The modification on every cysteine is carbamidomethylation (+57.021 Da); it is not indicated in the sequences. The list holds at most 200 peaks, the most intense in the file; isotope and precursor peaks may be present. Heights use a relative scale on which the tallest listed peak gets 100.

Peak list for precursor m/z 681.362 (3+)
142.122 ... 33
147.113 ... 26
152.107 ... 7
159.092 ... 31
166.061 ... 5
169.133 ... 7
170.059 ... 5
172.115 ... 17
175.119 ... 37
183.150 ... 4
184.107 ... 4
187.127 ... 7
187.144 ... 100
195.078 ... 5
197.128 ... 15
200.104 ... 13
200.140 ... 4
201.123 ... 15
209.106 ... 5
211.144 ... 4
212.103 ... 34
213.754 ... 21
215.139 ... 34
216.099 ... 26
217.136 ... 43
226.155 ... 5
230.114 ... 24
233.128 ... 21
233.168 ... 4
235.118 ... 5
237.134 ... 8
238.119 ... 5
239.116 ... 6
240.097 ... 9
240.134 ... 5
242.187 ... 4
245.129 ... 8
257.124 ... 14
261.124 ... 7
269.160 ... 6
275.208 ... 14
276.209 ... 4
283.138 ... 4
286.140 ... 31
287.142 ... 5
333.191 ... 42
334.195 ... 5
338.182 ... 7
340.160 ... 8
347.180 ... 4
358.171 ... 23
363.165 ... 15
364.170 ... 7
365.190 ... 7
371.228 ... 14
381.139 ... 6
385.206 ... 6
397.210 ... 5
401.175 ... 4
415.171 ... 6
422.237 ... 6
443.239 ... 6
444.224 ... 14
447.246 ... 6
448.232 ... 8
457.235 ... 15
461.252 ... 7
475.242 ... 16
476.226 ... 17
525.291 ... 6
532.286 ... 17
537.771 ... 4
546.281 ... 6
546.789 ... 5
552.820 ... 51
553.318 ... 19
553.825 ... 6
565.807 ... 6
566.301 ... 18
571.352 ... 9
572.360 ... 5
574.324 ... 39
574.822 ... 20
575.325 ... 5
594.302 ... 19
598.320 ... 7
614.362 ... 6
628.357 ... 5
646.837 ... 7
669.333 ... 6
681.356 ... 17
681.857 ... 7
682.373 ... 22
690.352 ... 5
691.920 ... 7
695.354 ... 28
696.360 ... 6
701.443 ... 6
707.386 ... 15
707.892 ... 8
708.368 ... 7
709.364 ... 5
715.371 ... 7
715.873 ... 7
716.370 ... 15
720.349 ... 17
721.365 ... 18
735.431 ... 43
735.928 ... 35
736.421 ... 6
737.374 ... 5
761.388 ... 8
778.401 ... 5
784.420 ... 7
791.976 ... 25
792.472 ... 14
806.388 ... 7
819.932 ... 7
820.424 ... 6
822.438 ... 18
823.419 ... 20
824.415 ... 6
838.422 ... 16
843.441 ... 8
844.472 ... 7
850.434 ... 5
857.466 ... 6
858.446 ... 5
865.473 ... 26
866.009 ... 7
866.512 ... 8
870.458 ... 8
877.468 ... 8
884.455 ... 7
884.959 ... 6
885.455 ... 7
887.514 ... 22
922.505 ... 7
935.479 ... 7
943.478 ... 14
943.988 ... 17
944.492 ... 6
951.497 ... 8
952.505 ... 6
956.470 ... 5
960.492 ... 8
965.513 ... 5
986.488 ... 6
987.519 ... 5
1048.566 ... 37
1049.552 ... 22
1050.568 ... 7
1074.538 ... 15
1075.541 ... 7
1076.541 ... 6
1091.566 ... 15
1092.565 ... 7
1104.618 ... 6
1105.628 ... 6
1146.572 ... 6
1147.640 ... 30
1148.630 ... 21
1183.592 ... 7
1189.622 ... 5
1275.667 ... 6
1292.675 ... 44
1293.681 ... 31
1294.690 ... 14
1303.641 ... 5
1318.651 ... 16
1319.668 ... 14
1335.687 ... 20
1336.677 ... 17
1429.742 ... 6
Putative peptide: no peptide assigned
Neutral mass: 2041.064 Da

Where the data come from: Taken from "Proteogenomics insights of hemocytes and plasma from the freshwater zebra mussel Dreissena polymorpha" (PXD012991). Organism(s): Dreissena polymorpha. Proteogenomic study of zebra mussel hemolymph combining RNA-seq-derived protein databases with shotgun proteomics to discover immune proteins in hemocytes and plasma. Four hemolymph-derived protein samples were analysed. Cleaved with trypsin. Instrument: Q Exactive.